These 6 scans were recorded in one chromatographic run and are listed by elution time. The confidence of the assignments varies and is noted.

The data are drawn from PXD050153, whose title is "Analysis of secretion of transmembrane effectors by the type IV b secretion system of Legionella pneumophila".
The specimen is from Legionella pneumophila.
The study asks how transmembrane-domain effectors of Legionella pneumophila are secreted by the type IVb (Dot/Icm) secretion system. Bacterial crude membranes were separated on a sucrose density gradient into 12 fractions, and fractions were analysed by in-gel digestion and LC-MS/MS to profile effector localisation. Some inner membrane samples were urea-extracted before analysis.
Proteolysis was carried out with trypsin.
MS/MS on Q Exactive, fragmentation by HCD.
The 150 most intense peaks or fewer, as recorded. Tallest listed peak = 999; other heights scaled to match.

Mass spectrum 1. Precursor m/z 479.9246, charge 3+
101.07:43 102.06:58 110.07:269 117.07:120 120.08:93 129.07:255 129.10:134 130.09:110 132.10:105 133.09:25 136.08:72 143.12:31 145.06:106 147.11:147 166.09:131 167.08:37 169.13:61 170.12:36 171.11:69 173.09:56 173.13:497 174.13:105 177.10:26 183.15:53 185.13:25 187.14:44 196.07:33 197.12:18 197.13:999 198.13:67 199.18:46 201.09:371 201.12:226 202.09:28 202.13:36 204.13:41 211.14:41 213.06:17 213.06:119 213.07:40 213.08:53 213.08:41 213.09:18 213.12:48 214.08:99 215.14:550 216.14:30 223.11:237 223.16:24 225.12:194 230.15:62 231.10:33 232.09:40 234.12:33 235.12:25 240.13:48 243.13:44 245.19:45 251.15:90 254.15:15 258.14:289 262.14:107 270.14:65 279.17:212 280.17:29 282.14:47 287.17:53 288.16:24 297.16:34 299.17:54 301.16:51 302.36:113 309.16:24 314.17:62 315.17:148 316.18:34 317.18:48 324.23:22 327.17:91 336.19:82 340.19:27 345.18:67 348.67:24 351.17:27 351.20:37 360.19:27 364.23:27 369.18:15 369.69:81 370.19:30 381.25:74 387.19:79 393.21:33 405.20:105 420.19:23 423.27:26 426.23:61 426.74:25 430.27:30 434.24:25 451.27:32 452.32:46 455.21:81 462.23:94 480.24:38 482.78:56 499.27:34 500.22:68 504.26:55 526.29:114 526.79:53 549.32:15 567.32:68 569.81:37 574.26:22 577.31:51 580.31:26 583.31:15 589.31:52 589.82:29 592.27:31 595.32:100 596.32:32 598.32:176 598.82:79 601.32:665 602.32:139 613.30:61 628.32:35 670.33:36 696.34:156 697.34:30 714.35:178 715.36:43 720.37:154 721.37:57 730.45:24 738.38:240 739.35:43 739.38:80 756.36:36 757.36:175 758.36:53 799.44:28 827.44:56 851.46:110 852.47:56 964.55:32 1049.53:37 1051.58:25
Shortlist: {"EIGSSLLHPVE(+14.02)DK": "85%", "EIGSSLLHPVED(+14.02)K": "5%"}
PTMs: methylation on E11 | Error: +0.6 ppm | Order taken from the database: E1-I2
Peak identities, taking the likeliest candidate: 102.06: a1, 110.07: imm. H, 129.10: y1-H2O, 130.09: y1-NH3, 147.11: y1, 214.08: int(GSS-H2O), 215.14: a2, 216.14: a2 M+1, 225.12: b2-H2O, 232.09: int(GSS), 240.13: int(IGS-H2O), 243.13: b2, 258.14: int(IGS), 262.14: y2, 270.14: int(SSL-H2O), 282.14: b3-H2O, 288.16: int(SSL), 301.16: y5++, 340.19: int(PVE(+14.02)), 345.18: int(IGSS), 364.23: int(LLH), 369.18: b4-H2O, 369.69: y6++, 370.19: y6++ M+1, 387.19: b4, 405.20: y3, 426.23: y7++, 426.74: y7++ M+1, 451.27: int(SLLH), 455.21: int(PVE(+14.02)D), 482.78: y8++, 504.26: y4, 526.29: y9++, 526.79: y9++ M+1, 569.81: y10++, 583.31: y5-H2O, 589.31: y11-H2O++, 589.82: y11-H2O++ M+1, 598.32: y11++, 598.82: y11++ M+1, 601.32: y5, 602.32: y5 M+1, 720.37: y6-H2O, 721.37: y6-H2O M+1, 738.38: y6, 739.38: y6 M+1, 851.46: y7, 852.47: y7 M+1, 964.55: y8, 1051.58: y9

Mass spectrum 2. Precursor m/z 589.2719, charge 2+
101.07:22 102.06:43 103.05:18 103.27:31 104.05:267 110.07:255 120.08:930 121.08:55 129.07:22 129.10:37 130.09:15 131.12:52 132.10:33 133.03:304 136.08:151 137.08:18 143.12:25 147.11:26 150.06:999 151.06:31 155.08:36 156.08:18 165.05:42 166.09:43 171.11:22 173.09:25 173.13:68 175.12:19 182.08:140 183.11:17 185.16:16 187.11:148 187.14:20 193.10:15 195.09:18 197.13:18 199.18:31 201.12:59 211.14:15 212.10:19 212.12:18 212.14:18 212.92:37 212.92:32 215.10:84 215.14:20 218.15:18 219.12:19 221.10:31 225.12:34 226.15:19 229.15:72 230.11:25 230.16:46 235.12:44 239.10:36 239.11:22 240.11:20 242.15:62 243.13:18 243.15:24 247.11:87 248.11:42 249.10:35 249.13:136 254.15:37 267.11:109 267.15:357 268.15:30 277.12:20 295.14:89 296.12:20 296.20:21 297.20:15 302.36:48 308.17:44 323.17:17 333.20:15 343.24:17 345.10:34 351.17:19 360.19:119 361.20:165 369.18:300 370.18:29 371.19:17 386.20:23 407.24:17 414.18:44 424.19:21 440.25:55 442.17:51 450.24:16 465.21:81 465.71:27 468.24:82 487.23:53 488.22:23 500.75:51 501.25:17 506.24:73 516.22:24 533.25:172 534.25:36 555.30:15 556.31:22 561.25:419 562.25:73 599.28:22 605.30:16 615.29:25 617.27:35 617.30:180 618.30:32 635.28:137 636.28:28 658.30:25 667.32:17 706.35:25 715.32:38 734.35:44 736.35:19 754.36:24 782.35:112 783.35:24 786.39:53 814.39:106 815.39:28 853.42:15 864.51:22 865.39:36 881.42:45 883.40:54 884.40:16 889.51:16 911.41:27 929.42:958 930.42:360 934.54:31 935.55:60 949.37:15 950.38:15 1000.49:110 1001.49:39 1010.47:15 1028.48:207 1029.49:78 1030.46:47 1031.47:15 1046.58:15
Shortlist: {"FFEHPGVDVM": "99%"}
PTMs: none | Error: +1.6 ppm | Termini: one end was not made by the enzyme | Order taken from the database: none
Peak identities: 102.06: imm. E, 104.05: imm. M, 110.07: imm. H, 120.08: imm. F, 121.08: imm. F M+1, 150.06: y1, 151.06: y1 M+1, 155.08: int(PG), 187.11: int(VD-CO), 215.10: int(VD), 235.12: int(HP), 239.11: int(EH-CO), 249.10: int(EH-H2O), 249.13: y2, 254.15: int(PGV), 267.11: int(EH), 267.15: a2, 268.15: a2 M+1, 277.12: int(FE), 295.14: b2, 369.18: int(PGVD), 370.18: int(PGVD) M+1, 371.19: int(GVDV), 414.18: int(FEH), 424.19: b3, 465.21: b8++, 465.71: b8++ M+1, 468.24: int(PGVDV), 533.25: a4, 534.25: a4 M+1, 561.25: b4, 562.25: b4 M+1, 599.28: y6-H2O, 617.30: y6, 618.30: y6 M+1, 658.30: b5, 715.32: b6, 736.35: y7-H2O, 754.36: y7, 786.39: a7, 814.39: b7, 815.39: b7 M+1, 865.39: y8-H2O, 883.40: y8, 884.40: y8 M+1, 911.41: b8-H2O, 929.42: b8, 930.42: b8 M+1, 1000.49: a9, 1001.49: a9 M+1, 1010.47: b9-H2O, 1028.48: b9, 1029.49: b9 M+1, 1030.46: y9, 1031.47: y9 M+1

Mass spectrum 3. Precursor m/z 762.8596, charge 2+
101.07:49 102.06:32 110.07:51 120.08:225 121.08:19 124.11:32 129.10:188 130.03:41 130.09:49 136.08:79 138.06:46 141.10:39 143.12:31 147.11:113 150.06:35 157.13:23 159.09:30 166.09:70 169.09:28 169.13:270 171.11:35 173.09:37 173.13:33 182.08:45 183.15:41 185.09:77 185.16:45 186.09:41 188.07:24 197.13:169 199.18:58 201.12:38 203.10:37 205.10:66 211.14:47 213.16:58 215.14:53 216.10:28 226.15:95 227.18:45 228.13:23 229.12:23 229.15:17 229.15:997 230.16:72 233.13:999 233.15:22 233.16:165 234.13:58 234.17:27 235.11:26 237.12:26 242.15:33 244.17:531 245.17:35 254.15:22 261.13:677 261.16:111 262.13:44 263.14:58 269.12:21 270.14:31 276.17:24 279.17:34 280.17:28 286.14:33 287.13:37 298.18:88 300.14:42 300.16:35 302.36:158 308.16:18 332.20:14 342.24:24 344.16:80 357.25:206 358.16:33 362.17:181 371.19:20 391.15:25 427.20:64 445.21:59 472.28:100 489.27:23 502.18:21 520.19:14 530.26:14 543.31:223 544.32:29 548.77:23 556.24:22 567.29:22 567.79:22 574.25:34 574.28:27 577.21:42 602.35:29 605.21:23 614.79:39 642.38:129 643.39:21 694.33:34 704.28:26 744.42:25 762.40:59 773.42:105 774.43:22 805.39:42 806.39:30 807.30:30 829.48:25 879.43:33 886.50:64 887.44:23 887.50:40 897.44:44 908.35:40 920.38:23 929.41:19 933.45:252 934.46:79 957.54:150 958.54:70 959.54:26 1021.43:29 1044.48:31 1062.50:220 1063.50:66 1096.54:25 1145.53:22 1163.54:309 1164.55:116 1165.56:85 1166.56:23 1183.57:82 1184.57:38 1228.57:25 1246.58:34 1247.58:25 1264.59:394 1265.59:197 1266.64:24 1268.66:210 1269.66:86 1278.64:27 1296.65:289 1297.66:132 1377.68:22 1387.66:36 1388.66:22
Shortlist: {"M(+15.99)LTTEC(+57.02)MVADLPK": "99%"}
PTMs: oxidation on M1 and carbamidomethylation on C6 | Error: +0.8 ppm | Termini: one end was not made by the enzyme | Order taken from the database: none
Peak identities: 102.06: imm. E, 129.10: y1-H2O, 130.09: y1-NH3, 143.12: int(VA-CO), 147.11: y1, 171.11: int(VA), 183.15: int(LP-CO), 185.09: int(TT-H2O), 197.13: b2-CH4SO, 201.12: int(DL-CO), 203.10: int(TT), 211.14: int(LP), 215.14: int(LT), 226.15: y2-H2O, 229.12: int(DL), 233.13: a2, 234.13: a2 M+1, 244.17: y2, 245.17: y2 M+1, 261.13: b2, 262.13: b2 M+1, 286.14: int(VAD), 298.18: b3-CH4SO, 300.16: int(ADL), 344.16: b3-H2O, 357.25: y3, 362.17: b3, 391.15: int(C(+57.02)MV), 445.21: b4-H2O, 472.28: y4, 520.19: int(EC(+57.02)MV), 543.31: y5, 544.32: y5 M+1, 574.25: b5-H2O, 642.38: y6, 643.39: y6 M+1, 773.42: y7, 774.43: y7 M+1, 933.45: y8, 934.46: y8 M+1, 1044.48: y9-H2O, 1062.50: y9, 1063.50: y9 M+1, 1145.53: y10-H2O, 1163.54: y10, 1164.55: y10 M+1, 1165.56: y10 M+2, 1166.56: y10 M+3, 1246.58: y11-H2O, 1247.58: y11-H2O M+1, 1264.59: y11, 1265.59: y11 M+1, 1377.68: y12

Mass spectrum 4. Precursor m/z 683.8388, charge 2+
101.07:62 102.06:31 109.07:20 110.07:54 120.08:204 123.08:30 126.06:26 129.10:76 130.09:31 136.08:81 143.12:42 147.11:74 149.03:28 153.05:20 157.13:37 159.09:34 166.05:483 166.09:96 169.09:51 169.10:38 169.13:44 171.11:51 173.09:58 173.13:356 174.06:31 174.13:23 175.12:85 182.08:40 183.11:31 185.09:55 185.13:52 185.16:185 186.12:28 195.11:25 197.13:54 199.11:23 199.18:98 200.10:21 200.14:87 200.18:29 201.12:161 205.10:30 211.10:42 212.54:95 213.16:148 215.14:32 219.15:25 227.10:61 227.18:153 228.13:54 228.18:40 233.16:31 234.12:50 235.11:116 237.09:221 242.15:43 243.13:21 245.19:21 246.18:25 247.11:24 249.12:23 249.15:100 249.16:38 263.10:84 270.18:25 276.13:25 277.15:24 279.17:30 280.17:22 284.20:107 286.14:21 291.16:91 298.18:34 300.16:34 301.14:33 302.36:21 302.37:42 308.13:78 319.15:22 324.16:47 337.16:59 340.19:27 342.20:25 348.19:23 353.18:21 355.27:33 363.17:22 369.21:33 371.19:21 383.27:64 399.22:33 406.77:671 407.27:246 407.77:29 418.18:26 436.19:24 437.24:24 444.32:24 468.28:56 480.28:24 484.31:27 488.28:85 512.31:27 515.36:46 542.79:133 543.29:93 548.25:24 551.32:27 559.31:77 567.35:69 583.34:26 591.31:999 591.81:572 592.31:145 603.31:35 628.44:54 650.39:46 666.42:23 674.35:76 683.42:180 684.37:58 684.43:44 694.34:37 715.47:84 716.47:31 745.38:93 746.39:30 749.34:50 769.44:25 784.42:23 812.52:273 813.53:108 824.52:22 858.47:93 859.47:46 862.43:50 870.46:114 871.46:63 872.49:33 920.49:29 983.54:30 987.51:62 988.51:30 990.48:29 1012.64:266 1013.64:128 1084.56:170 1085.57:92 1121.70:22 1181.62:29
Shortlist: {"LVEGLANSFQAAM(+15.99)": "80%"}
Peak identities: 101.07: imm. Q, 102.06: imm. E, 120.08: imm. F, 166.05: y1, 173.09: y2-CH4SO, 185.16: a2, 213.16: b2, 237.09: y2, 308.13: y3, 342.20: b3, 399.22: b4, 418.18: y4-H2O, 436.19: y4, 484.31: a5, 512.31: b5, 583.34: b6, 784.42: b8

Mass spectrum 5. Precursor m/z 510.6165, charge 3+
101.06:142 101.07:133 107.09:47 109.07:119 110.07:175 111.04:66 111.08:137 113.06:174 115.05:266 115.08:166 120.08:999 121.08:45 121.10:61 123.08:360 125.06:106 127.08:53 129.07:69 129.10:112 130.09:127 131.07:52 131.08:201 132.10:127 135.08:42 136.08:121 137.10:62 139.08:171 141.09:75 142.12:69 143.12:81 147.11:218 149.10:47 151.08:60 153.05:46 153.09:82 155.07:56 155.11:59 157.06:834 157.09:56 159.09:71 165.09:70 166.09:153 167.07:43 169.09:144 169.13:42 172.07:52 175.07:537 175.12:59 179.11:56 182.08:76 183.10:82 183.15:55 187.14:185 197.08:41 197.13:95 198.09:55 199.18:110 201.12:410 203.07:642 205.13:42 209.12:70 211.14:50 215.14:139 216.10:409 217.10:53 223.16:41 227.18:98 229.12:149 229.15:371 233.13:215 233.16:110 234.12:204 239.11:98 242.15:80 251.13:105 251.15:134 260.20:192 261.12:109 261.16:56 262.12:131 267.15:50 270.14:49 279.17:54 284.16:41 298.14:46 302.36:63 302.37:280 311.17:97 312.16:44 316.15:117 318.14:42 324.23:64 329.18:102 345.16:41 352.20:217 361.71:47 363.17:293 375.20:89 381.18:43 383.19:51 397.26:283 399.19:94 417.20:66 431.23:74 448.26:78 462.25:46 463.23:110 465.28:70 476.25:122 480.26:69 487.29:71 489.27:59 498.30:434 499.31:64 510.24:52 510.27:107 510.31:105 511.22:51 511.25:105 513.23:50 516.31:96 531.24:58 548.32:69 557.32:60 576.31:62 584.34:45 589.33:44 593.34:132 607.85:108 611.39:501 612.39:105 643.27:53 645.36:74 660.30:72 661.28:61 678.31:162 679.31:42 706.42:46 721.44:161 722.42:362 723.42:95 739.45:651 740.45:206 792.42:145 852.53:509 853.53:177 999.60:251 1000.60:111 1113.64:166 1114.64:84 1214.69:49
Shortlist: {"SDLTNFLQLTHIK": "99%"}
PTMs: none | Error: +1.8 ppm | Termini: one end was not made by the enzyme | Order taken from the database: S1-D2
Peak identities: 101.07: imm. Q, 110.07: imm. H, 120.08: imm. F, 121.08: imm. F M+1, 129.10: y1-H2O, 130.09: y1-NH3, 147.11: y1, 175.07: a2, 187.14: int(LT-CO), 197.13: int(LT-H2O), 198.09: int(TN-H2O), 201.12: int(DL-CO), 203.07: b2, 215.14: int(LT), 216.10: int(TN), 223.16: int(HI-CO), 229.12: int(DL), 233.16: int(FL-CO), 234.12: int(NF-CO), 239.11: int(TH), 242.15: int(LQ), 251.15: int(HI), 260.20: y2, 261.16: int(FL), 262.12: int(NF), 298.14: b3-H2O, 311.17: int(LTN-H2O), 316.15: b3, 329.18: int(LTN), 345.16: int(TNF-H2O), 352.20: int(LTH), 361.71: y6-NH3++, 363.17: int(TNF), 375.20: int(NFL), 397.26: y3, 399.19: b4-H2O, 417.20: b4, 465.28: int(LTHI), 476.25: int(LTNF), 480.26: int(QLTH), 498.30: y4, 499.31: y4 M+1, 513.23: b5-H2O, 531.24: b5, 548.32: y9-H2O++, 557.32: y9++, 607.85: y10++, 611.39: y5, 612.39: y5 M+1, 660.30: b6-H2O, 661.28: b6-NH3, 678.31: b6, 679.31: b6 M+1, 721.44: y6-H2O, 722.42: y6-NH3, 723.42: y6-NH3 M+1, 739.45: y6, 740.45: y6 M+1, 852.53: y7, 853.53: y7 M+1, 999.60: y8, 1000.60: y8 M+1, 1113.64: y9, 1114.64: y9 M+1, 1214.69: y10

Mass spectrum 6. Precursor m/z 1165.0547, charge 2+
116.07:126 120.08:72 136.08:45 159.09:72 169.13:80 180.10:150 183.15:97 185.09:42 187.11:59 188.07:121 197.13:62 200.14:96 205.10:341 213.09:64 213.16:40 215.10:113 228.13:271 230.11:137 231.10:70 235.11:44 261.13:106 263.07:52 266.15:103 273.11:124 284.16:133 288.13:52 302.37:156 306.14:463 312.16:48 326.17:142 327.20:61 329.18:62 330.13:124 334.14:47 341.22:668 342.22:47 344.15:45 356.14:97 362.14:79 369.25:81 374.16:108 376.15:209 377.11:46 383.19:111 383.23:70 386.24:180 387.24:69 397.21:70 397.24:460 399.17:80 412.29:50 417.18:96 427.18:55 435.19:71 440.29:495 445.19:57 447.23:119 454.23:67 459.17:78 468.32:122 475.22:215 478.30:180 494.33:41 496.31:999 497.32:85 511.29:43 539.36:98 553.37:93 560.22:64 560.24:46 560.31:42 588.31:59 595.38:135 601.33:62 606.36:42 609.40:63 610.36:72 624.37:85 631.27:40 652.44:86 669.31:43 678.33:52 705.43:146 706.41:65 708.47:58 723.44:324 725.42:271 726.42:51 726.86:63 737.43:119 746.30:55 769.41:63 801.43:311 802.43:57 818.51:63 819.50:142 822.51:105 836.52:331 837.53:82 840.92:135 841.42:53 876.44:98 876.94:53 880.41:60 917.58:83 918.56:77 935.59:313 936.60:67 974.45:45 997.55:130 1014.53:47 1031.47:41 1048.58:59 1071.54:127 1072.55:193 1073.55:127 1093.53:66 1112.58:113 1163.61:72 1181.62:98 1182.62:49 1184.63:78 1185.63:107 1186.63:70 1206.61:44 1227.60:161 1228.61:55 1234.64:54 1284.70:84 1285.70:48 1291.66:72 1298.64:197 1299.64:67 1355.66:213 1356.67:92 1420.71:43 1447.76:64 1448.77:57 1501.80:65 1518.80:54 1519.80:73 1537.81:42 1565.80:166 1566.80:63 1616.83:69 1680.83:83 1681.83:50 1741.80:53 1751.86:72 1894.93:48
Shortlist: {"DFATC(+57.02)DVAYVIGANDITNPAAK isolated at M+3": "55%"}
Peak identities: 120.08: imm. F, 136.08: imm. Y, 200.14: y2-H2O, 235.11: a2, 306.14: a3, 334.14: b3, 386.24: y4, 387.24: y4 M+1, 417.18: b4-H2O, 435.19: b4, 601.33: y6, 1014.53: y10, 1071.54: y11, 1072.55: y11 M+1, 1073.55: y11 M+2, 1184.63: y12, 1185.63: y12 M+1, 1186.63: y12 M+2